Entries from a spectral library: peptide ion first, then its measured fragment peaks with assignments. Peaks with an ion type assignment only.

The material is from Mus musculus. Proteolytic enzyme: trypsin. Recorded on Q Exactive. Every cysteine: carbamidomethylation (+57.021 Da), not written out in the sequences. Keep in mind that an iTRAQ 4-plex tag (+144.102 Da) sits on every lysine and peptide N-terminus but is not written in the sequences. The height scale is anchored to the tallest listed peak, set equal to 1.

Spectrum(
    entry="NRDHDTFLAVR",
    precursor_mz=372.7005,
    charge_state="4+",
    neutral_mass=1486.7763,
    ms2={
    110.071: (0.460, "imm. H"),
    112.087: (0.060, "imm. R-NH3"),
    120.081: (1.000, "imm. F"),
    143.118: (0.272, "internal-AV-CO"),
    145.108: (0.229, "cleaved tag"),
    158.092: (0.236, "y1-NH3"),
    171.113: (0.082, "internal-AV"),
    175.119: (0.925, "y1"),
    253.093: (0.136, "internal-DH"),
    257.161: (0.161, "y2-NH3"),
    259.152: (0.069, "b1"),
    261.460: (0.089, "b5^3+"),
    265.644: (0.384, "b3^2+"),
    274.187: (0.270, "y2"),
    320.176: (0.118, "y8^3+"),
    325.168: (0.091, "b4-H2O^2+"),
    325.659: (0.107, "b4-NH3^2+"),
    328.198: (0.084, "y3-NH3"),
    334.173: (0.349, "b4^2+"),
    345.224: (0.906, "y3"),
    382.682: (0.128, "b5-H2O^2+"),
    383.173: (0.144, "b5-NH3^2+"),
    391.687: (0.974, "b5^2+"),
    415.253: (0.058, "b2"),
    433.206: (0.259, "b6-H2O^2+"),
    442.211: (0.095, "b6^2+"),
    458.307: (0.279, "y4"),
    513.254: (0.161, "b3-NH3"),
    530.281: (0.452, "b3"),
    667.340: (0.065, "b4"),
    782.368: (0.077, "b5")
}
)
Assignment confidence: secure

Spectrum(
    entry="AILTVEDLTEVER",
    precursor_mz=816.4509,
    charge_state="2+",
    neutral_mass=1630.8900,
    ms2={
    102.055: (0.096, "imm. E"),
    145.108: (0.559, "cleaved tag"),
    158.092: (0.227, "y1-NH3"),
    175.119: (1.000, "y1"),
    188.150: (0.200, "a1"),
    216.145: (0.581, "b1"),
    287.134: (0.110, "y2-NH3"),
    301.236: (0.137, "a2"),
    304.161: (0.096, "y2"),
    329.230: (0.545, "b2"),
    403.229: (0.122, "y3"),
    414.320: (0.081, "a3"),
    442.314: (0.249, "b3"),
    525.353: (0.284, "b4-H2O"),
    746.404: (0.525, "y6"),
    861.437: (0.306, "y7"),
    990.476: (0.207, "y8"),
    1089.544: (0.273, "y9"),
    1190.589: (0.456, "y10"),
    1303.670: (0.322, "y11"),
    1416.753: (0.143, "y12")
}
)
Assignment confidence: secure

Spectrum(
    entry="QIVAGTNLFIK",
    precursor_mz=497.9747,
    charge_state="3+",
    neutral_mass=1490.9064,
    ms2={
    120.081: (0.363, "imm. F"),
    145.108: (0.162, "cleaved tag"),
    273.168: (0.195, "b1"),
    291.215: (1.000, "y1"),
    358.257: (0.049, "a2"),
    386.252: (0.298, "b2"),
    404.299: (0.796, "y2"),
    457.326: (0.062, "a3"),
    485.321: (0.450, "b3"),
    539.333: (0.055, "b4-NH3"),
    551.369: (0.470, "y3"),
    556.358: (0.309, "b4"),
    613.380: (0.176, "b5"),
    664.452: (0.055, "y4"),
    696.417: (0.179, "b6-H2O"),
    714.428: (0.062, "b6"),
    810.460: (0.086, "b7-H2O"),
    828.471: (0.245, "b7")
}
)
Assignment confidence: secure